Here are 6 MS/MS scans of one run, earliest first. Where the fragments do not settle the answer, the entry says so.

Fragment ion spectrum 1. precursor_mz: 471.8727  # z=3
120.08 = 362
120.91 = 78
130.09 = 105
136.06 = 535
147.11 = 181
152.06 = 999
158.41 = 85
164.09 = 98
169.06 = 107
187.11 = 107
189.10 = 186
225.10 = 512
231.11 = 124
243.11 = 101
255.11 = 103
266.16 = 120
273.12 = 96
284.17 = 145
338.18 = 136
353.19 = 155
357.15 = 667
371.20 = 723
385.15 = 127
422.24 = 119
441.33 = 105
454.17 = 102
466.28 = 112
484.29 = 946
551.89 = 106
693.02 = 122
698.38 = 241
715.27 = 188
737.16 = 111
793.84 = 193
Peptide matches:
1. QGSFS[Phospho]EDVISHK [60%]
2. QGS[Phospho]FSEDVISHK [40%]
These differ only in where the modification sits.
Source protein: Microtubule-actin cross-linking factor 1, isoforms 1/2/3/4/5 (MACF1, Q9UPN3)
Peak annotations under the best match: 484.29 y4; 371.20 y3; 120.08 Imm-F; 698.38 y6; 147.11 y1; 353.19 y3-H2O; 284.17 y2; 338.18 internal ISH; 266.16 y2-H2O; 466.28 y4-H2O; 169.06 b2-NH3; 130.09 y1-NH3; 255.11 b3-H2O; 273.12 b3

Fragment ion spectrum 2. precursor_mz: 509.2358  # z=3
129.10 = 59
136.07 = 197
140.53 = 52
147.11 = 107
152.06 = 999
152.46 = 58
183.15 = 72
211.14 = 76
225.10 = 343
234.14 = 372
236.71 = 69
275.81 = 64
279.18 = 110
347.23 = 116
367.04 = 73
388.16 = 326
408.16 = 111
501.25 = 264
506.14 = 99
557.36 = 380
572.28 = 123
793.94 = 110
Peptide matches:
1. SHYLADS[Phospho]DPLISK [99%]
Precursor mass error: -0.4 ppm
Source protein: Actin-binding LIM protein 3 (ABLIM3, O94929)
Peak annotations: 557.36 y5; 234.14 y2; 225.10 b2; 388.16 b3; 572.28 b5; 347.23 y3; 279.18 y5++; 147.11 y1; 211.14 internal PL; 183.15 internal PL-CO; 129.10 y1-H2O

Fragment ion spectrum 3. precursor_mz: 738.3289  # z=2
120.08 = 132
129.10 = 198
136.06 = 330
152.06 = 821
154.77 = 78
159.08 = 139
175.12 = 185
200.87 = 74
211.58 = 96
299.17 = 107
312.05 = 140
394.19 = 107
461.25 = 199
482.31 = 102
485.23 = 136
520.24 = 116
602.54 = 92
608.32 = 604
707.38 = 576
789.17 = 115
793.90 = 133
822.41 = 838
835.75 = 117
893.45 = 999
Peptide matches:
1. GTSGS[Phospho]LADVFANTR [65%]
2. GTS[Phospho]GSLADVFANTR [30%]
These differ only in where the modification sits.
Source protein: Disco-interacting protein 2 homolog B (DIP2B, Q9P265)
Peak annotations under the best match: 893.45 y8; 822.41 y7; 608.32 y5; 707.38 y6; 461.25 y4; 175.12 y1; 159.08 b2; 485.23 b6-H3PO4; 120.08 Imm-F

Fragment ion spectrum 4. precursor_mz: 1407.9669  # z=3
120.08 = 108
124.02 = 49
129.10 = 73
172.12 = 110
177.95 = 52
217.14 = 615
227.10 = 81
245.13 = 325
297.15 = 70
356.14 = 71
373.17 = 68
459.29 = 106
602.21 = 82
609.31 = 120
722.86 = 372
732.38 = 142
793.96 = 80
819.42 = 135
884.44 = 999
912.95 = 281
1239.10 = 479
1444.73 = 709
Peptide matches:
1. MLFS[Phospho]PEEMDLSQEQPLDAQQGPPEPAQESLSGSESKPK [45%]
2. MLFSPEEMDLS[Phospho]QEQPLDAQQGPPEPAQESLSGSESKPK [15%]
These differ only in where the modification sits.
Peak annotations under the best match: 884.44 y17++; 1444.73 y14; 217.14 a2; 1239.10 y24++; 722.86 y14++; 245.13 b2; 912.95 y18++; 732.38 y7; 819.42 y8; 120.08 Imm-F; 459.29 y4; 602.21 internal PEEMD; 227.10 internal PE; 129.10 y1-H2O; 356.14 internal PEE; 297.15 internal PAQ

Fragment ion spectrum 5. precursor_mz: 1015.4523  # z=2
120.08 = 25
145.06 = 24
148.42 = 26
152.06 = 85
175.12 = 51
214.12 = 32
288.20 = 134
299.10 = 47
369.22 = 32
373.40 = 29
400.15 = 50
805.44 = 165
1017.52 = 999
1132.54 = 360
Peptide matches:
1. GS[Phospho]GDTSSLIDPDTSLSELR [25%]
2. GSGDTSS[Phospho]LIDPDTSLSELR [25%]
3. GSGDT[Phospho]SSLIDPDTSLSELR [25%]
4. GSGDTS[Phospho]SLIDPDTSLSELR [15%]
These differ only in where the modification sits.
Source protein: Leucine-rich repeat flightless-interacting protein 2 (LRRFIP2, Q9Y608)
Peak annotations under the best match: 1017.52 y9; 1132.54 y10; 805.44 y7; 288.20 y2; 175.12 y1; 400.15 b5-H3PO4; 299.10 b4-H3PO4

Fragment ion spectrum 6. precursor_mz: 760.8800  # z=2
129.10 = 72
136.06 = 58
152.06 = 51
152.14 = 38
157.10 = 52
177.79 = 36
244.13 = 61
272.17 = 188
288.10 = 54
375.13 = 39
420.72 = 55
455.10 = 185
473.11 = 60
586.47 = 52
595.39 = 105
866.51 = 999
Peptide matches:
1. GVSMS[Phospho]LPSSPLLPR [80%]
2. GVS[Phospho]MSLPSSPLLPR [5%]
These differ only in where the modification sits.
Source protein: Protein TANC1 (TANC1, Q9C0D5)
Peak annotations under the best match: 866.51 y8; 272.17 y2; 595.39 y5; 129.10 a2; 244.13 b3; 157.10 b2

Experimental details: Sample origin: Homo sapiens. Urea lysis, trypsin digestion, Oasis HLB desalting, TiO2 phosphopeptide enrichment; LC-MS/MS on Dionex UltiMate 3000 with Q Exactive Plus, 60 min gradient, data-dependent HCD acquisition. Recorded for this sample: material: cancer cell line. The digest was prepared with trypsin. Instrument | Q Exactive Plus.